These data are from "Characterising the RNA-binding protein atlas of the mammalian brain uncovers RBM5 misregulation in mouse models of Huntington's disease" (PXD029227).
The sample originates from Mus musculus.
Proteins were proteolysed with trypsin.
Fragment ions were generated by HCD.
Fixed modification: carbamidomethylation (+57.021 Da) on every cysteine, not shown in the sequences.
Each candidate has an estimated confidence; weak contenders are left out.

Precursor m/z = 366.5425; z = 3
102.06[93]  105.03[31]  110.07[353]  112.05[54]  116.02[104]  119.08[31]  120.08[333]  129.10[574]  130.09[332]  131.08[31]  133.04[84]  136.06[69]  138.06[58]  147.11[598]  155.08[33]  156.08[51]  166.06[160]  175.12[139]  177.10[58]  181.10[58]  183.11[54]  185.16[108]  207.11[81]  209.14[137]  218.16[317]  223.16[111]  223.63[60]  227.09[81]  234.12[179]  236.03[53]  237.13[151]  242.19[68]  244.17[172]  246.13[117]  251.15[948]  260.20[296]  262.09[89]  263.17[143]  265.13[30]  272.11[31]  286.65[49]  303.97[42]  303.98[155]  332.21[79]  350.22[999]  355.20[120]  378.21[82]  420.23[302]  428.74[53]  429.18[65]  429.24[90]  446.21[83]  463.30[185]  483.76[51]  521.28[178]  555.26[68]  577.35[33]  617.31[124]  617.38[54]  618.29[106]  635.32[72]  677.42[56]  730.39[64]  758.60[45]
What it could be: {"LHVLNTCLK": 0.99}
PTMs: only the fixed ones
Mass error: -0.6 ppm
Matched intensity: 62%
Bond coverage: 7 of 8
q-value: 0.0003
Residues whose order the peaks leave open: L1-H2
Fragment annotation:
102.06[93](unassigned)  105.03[31](unassigned)  110.07[353](Imm-H)  112.05[54](unassigned)  116.02[104](unassigned)  119.08[31](unassigned)  120.08[333](unassigned)  129.10[574](y1-H2O)  130.09[332](y1-NH3)  131.08[31](unassigned)  133.04[84](Imm-C(cam))  136.06[69](unassigned)  138.06[58](unassigned)  147.11[598](y1)  155.08[33](unassigned)  156.08[51](unassigned)  166.06[160](unassigned)  175.12[139](unassigned)  177.10[58](unassigned)  181.10[58](unassigned)  183.11[54](unassigned)  185.16[108](unassigned)  207.11[81](unassigned)  209.14[137](HV-CO internal)  218.16[317](unassigned)  223.16[111](a2)  223.63[60](unassigned)  227.09[81](unassigned)  234.12[179](unassigned)  236.03[53](unassigned)  237.13[151](HV internal)  242.19[68](y2-H2O)  244.17[172](unassigned)  246.13[117](unassigned)  251.15[948](b2)  260.20[296](y2)  262.09[89](TC internal)  263.17[143](unassigned)  265.13[30](unassigned)  272.11[31](unassigned)  286.65[49](unassigned)  303.97[42](unassigned)  303.98[155](unassigned)  332.21[79](b3-H2O)  350.22[999](b3)  355.20[120](unassigned)  378.21[82](unassigned)  420.23[302](y3)  428.74[53](unassigned)  429.18[65](unassigned)  429.24[90](unassigned)  446.21[83](unassigned)  463.30[185](b4)  483.76[51](y8-H2O++)  521.28[178](y4)  555.26[68](unassigned)  577.35[33](b5)  617.31[124](y5-H2O)  617.38[54](unassigned)  618.29[106](y5-NH3)  635.32[72](y5)  677.42[56](unassigned)  730.39[64](y6-H2O)  758.60[45](unassigned)